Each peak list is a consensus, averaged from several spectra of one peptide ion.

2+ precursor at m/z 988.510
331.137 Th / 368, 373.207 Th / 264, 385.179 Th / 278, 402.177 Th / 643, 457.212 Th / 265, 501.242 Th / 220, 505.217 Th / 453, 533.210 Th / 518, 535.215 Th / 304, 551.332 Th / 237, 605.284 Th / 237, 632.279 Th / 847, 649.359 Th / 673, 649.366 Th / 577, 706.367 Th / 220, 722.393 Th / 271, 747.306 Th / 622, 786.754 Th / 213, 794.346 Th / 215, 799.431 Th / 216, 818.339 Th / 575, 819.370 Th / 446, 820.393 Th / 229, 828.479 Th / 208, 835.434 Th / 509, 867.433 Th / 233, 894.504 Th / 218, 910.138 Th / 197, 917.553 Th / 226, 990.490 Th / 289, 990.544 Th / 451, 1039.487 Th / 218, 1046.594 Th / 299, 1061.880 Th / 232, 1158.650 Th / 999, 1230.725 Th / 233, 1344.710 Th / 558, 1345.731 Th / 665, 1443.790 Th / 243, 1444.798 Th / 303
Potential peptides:
1. MGAAAMVDAPILWYLPTR 99%
Formula: C91H142N22O23S2
Theoretical neutral mass: 1975.0060 Da
Explained intensity: 56%
Cleavages seen: 9 of 17
Residues whose order the peaks leave open: M1-A4, P10-L12, Y14-L15, P16-R18
Ion assignments: y9 at 1158.65; b7 at 632.28; y11 iso1 at 1345.73; b5 at 402.18; b8 at 747.31; y5 at 649.37; b9 at 818.34; y11 at 1344.71; b6 at 533.21; y6 at 835.43; a6 at 505.22; b4 at 331.14; y12 iso1 at 1444.80; y12²⁺ at 722.39; y3 at 373.21; y12 at 1443.79

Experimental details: Sample source (organism): Zea mays. Dissociation method: CID.